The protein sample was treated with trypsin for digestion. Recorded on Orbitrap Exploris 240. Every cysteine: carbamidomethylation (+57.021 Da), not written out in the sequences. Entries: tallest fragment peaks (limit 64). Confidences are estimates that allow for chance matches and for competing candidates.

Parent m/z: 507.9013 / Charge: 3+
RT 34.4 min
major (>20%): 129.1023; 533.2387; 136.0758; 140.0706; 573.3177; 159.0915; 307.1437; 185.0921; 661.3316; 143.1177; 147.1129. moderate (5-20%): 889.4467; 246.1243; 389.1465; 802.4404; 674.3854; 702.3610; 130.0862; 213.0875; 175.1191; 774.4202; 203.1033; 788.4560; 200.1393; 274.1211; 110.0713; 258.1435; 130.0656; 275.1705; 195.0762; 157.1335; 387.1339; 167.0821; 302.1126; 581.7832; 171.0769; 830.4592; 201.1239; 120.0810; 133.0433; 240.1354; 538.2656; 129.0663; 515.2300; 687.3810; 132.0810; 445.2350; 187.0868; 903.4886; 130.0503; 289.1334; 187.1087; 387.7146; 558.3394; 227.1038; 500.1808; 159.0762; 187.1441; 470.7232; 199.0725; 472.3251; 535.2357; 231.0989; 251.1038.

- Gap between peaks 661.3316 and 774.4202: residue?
  Gap 113.0886: leucine or isoleucine (L/I), residue mass 113.0841.

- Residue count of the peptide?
  12 amino acid residues.

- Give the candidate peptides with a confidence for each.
  ETESWDIKPECK (secure)

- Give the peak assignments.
  129.1023 y1-H2O, 130.0862 y1-NH3, 133.0433 C(cam) immonium, 147.1129 y1, 159.0915 W immonium, 203.1033 a2, 213.0875 b2-H2O, 231.0989 b2, 289.1334 y2-H2O, 307.1437 y2, 387.1339 internal-PEC, 387.7146 y6++, 389.1465 internal-SWD, 515.2300 y4-H2O, 533.2387 y4, 538.2656 y8++, 581.7832 y9++, 661.3316 y5, 774.4202 y6, 889.4467 y7

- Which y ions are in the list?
  y1, y2, y4, y5, y6, y7, y8 and y9.

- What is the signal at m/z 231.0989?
  The peak at m/z 231.0989 is assigned to b2, which represents the first 2 residues (ET), charge 1+.

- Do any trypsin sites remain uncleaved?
  None.

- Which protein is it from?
  Aspartyl aminopeptidase (DNPEP, G1T3E6), residues 55 to 66.